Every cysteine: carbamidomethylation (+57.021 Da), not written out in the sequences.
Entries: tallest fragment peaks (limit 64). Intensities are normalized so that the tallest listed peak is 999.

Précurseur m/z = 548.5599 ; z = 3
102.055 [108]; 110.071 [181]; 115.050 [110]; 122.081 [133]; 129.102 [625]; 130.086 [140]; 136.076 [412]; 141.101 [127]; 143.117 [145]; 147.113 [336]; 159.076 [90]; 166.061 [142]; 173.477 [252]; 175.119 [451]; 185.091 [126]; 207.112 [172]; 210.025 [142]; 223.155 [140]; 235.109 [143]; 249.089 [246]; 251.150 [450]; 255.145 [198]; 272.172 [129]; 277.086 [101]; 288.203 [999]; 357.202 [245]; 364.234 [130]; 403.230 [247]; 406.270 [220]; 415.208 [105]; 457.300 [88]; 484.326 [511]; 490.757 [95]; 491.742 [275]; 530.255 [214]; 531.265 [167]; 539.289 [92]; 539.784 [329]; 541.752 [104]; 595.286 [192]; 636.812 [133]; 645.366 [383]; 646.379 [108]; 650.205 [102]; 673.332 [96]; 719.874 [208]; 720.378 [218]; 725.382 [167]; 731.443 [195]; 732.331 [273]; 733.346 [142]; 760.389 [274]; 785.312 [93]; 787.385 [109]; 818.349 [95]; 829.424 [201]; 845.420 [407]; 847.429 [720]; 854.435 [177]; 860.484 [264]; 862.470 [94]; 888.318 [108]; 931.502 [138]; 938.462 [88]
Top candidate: M[+15.9949]ENGDSM[+15.9949]SDK[+114.0429]DLR
Certainty: 0.99
Bond coverage: 8 of 12
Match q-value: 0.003
Measured neutral mass: 1642.658 Da
Stretches of unproven order: M1-E2, N3-S6
Marked peaks: 175.119 y1, 288.203 y2, 403.230 y3, 645.366 y4, 760.389 y5, 847.429 y6, 277.086 b2, 650.205 b6, 829.424 y6-18, 415.208 y6-18(2+), 249.089 a2, 102.055 immonium E

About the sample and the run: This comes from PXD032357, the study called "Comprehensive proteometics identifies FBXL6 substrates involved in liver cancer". The sample was prepared from Mus musculus. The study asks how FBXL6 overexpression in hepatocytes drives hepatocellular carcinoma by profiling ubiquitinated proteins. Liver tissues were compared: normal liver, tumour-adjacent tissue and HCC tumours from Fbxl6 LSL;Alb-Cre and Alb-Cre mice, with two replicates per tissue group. Tissue ground in liquid nitrogen, lysed in 8 M urea with protease inhibitors and sonicated; proteins digested and ubiquitinated peptides enriched for label-free quantitative ubiquitomics on an Orbitrap Fusion. Peptides were produced with trypsin as the protease. Run on Orbitrap Fusion, fragmented with HCD.